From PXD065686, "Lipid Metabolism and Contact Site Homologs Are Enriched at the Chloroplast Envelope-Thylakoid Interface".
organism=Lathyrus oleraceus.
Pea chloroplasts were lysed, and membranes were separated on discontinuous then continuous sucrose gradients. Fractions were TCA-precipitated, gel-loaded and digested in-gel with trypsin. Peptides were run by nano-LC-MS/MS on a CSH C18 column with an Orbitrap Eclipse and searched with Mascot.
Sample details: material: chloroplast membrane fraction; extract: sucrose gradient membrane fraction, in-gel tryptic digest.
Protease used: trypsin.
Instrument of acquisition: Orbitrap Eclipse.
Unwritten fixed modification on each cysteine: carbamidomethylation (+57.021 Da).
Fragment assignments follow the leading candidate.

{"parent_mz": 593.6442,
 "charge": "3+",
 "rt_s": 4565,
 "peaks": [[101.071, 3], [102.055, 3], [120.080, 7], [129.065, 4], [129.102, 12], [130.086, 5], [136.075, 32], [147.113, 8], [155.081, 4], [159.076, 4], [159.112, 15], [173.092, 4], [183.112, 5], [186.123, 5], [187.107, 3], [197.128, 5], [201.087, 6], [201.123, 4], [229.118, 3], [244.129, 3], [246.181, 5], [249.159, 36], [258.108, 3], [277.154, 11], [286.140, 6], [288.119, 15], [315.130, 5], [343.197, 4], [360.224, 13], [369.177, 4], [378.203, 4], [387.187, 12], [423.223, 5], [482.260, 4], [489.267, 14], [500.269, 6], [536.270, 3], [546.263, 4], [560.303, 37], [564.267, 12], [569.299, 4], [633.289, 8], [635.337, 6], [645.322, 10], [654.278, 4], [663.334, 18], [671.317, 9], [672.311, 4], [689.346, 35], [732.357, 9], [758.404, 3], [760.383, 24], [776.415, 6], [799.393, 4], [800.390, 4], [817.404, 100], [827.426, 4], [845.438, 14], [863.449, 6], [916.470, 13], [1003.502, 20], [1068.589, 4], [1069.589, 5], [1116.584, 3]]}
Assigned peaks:
101.071	int. GA-28
102.055	immonium E
129.065	int. GA
129.102	y1-18
130.086	y1-17
136.075	immonium Y
147.113	y1
159.076	int. TG
159.112	int. SV-28
173.092	int. AE-28
183.112	int. LS-18
187.107	int. SV
201.087	int. AE
201.123	int. LS
229.118	int. EV
244.129	int. SVG
246.181	y2
249.159	a2
258.108	int. GAE
277.154	b2
286.140	int. GEV
288.119	int. TGE
315.130	int. AEN
343.197	y3-17
360.224	y3
378.203	b3
387.187	int. TGEV
489.267	y4
536.270	a5
560.303	y5
564.267	b5
635.337	a6
645.322	b6-18
663.334	b6
689.346	y6
758.404	b7-18
760.383	y7
776.415	b7
799.393	y8-18
817.404	y8
845.438	b8-18
863.449	b8
916.470	y9
1003.502	y10
1116.584	y11
Candidates, best first:
#1 YLTGEVLSVGAEAENVK: 0.99
Intensity explained: 85%; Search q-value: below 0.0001; Protein: Uncharacterized protein (KIW84_046253, A0A9D5AYE9); Measured neutral mass: 1777.911 Da